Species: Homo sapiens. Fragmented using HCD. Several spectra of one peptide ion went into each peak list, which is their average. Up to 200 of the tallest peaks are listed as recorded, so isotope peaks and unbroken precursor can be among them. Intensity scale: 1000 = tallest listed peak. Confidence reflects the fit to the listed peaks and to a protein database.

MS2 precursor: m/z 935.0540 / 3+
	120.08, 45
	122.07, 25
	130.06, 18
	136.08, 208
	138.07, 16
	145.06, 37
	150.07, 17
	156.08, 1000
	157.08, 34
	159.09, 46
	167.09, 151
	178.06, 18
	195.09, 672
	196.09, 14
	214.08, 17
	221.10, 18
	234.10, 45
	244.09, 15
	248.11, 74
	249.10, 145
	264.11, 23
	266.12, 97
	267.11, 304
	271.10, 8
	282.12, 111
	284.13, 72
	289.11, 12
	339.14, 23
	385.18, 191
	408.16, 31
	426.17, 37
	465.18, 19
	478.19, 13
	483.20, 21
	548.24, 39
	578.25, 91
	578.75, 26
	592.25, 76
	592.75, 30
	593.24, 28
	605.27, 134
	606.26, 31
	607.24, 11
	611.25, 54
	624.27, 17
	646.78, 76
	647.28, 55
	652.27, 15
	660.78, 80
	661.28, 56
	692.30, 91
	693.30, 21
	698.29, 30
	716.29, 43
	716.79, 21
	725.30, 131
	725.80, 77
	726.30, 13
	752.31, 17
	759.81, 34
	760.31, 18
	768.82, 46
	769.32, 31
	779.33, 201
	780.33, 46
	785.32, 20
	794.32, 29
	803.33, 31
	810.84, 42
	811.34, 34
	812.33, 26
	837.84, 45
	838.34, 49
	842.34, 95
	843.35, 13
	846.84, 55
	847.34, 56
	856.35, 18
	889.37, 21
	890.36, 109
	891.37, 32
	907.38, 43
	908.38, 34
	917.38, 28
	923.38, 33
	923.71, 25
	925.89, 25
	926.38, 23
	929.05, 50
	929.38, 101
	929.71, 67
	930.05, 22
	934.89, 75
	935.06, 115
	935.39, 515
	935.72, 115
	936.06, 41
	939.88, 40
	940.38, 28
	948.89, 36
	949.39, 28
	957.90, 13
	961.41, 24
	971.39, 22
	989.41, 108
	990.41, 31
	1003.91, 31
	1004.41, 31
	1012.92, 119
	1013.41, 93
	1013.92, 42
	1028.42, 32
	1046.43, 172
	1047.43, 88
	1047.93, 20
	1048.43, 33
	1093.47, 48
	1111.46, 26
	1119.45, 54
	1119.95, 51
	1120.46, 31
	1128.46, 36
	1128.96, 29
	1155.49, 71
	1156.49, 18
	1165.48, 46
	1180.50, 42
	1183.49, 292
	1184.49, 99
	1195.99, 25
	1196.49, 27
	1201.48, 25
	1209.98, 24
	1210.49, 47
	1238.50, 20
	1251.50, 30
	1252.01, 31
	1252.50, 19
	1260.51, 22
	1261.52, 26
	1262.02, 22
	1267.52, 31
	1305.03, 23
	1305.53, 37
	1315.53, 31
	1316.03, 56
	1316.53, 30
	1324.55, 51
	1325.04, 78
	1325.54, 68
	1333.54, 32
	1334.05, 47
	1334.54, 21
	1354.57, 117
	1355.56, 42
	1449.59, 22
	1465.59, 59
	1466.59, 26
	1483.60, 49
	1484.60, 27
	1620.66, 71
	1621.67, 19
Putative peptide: HGSGSGQSSGFGHHESSSWQSSGYTQH
Confidence in the match: confident
Theoretical neutral mass: 2802.1403 Da; Species: Homo sapiens; Stretches of unproven order: none
Assigned peaks: 120.08: imm F, 136.08: imm Y, 138.07: y1-H2O, 145.06: internal GS, 156.08: y1, 157.08: y1 isotope, 159.09: imm W, 167.09: a2, 195.09: b2, 196.09: b2 isotope, 264.11: b3-H2O, 266.12: y2-H2O, 267.11: y2-NH3, 282.12: b3, 284.13: y2, 289.11: internal GSGS, 339.14: b4, 385.18: y3, 408.16: b5-H2O, 426.17: b5, 465.18: b6-H2O, 483.20: b6, 548.24: y4, 592.25: b13^2+, 592.75: b13^2+ isotope, 593.24: b7-H2O, 605.27: y5, 606.26: y5 isotope, 611.25: b7, 660.78: b14^2+, 661.28: b14^2+ isotope, 692.30: y6, 693.30: y6 isotope, 698.29: b8, 716.29: b15-H2O^2+, 716.79: b15-H2O^2+ isotope, 725.30: b15^2+, 725.80: b15^2+ isotope, 726.30: b15^2+ 2nd isotope, 759.81: b16-H2O^2+, 760.31: b16-H2O^2+ isotope, 768.82: b16^2+, 769.32: b16^2+ isotope, 779.33: y7, 780.33: y7 isotope, 785.32: b9, 803.33: b17-H2O^2+, 810.84: y14^2+, 811.34: y14^2+ isotope, 812.33: b17^2+, 842.34: b10, 843.35: b10 isotope, 846.84: b18-H2O^2+, 847.34: b18-H2O^2+ isotope, 889.37: y8-H2O, 890.36: y8-NH3, 891.37: y8-NH3 isotope, 907.38: y8, 908.38: y8 isotope, 929.05: p-H2O^3+, 929.38: p-NH3^3+, 929.71: p-NH3^3+ isotope, 930.05: p-NH3^3+ 2nd isotope, 935.06: p^3+, 939.88: b19-H2O^2+, 940.38: b19-H2O^2+ isotope, 948.89: b19^2+, 949.39: b19^2+ isotope, 961.41: a11, 971.39: b11-H2O, 989.41: b11, 990.41: b11 isotope, 1003.91: b20-H2O^2+, 1004.41: b20-H2O^2+ isotope, 1012.92: b20^2+, 1013.41: b20^2+ isotope, 1013.92: b20^2+ 2nd isotope, 1028.42: b12-H2O, 1046.43: b12, 1047.43: b12 isotope, 1048.43: b12 2nd isotope, 1093.47: y9, 1119.45: b23-H2O^2+, 1119.95: b23-H2O^2+ isotope, 1120.46: b23-H2O^2+ 2nd isotope, 1128.46: b23^2+, 1128.96: b23^2+ isotope, 1155.49: a13, 1156.49: a13 isotope, 1165.48: b13-H2O, 1180.50: y10, 1183.49: b13, 1184.49: b13 isotope, 1201.48: b24-NH3^2+, 1209.98: b24^2+, 1210.49: b24^2+ isotope, 1251.50: b25-H2O^2+, 1252.01: b25-H2O^2+ isotope, 1252.50: b25-H2O^2+ 2nd isotope, 1260.51: b25^2+, 1261.52: y24^2+, 1262.02: y24^2+ isotope, 1267.52: y11, 1305.03: y25^2+, 1305.53: y25^2+ isotope, 1315.53: b26-H2O^2+, 1316.03: b26-NH3^2+, 1316.53: b26-NH3^2+ isotope, 1324.55: b26^2+, 1325.04: b26^2+ isotope, 1325.54: b26^2+ 2nd isotope, 1333.54: y26^2+, 1334.05: y26^2+ isotope, 1334.54: y26^2+ 2nd isotope, 1354.57: y12, 1355.56: y12 isotope, 1449.59: b15, 1465.59: y13-H2O, 1466.59: y13-H2O isotope, 1483.60: y13, 1484.60: y13 isotope, 1620.66: y14, 1621.67: y14 isotope